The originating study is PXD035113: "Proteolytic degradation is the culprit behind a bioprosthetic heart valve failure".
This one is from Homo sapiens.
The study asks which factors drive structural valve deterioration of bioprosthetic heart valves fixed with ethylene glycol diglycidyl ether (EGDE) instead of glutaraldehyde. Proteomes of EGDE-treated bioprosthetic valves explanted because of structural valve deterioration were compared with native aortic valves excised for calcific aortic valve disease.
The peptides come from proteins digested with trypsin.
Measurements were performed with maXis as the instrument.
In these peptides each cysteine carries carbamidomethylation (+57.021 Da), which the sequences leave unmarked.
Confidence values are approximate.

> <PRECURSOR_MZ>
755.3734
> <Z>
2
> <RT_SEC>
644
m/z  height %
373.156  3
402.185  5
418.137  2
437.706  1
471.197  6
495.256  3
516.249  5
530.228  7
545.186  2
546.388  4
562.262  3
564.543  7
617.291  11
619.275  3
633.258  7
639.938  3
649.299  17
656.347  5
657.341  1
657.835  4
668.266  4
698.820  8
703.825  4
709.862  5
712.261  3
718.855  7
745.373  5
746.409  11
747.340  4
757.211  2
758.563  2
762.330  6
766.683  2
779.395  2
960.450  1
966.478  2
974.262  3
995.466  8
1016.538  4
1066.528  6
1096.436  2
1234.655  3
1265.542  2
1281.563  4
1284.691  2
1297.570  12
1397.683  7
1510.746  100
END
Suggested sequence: IVACASYKPSREE 0.99
Elemental formula: C64H104N18O22S | Calculated monoisotopic mass: 1508.7293 Da | Backbone bonds with an ion: 6 of 12 | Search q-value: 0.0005 | From protein: Complement C5 (C5, P01031) | Residues: 1402-1414 | Species: Homo sapiens | Precursor neutral mass: 1508.732 Da | Termini: one end was not made by the enzyme | Order not fixed by the main ion series: A3-C4, S6-Y7, P9-E13
Ions assigned:
617.29	y(5)+
649.30	y(11)++
698.82	y(12)++
745.37	y(6)+
747.34	b(7)-H2O+
995.47	y(8)+
1066.53	y(9)+
1297.57	y(11)+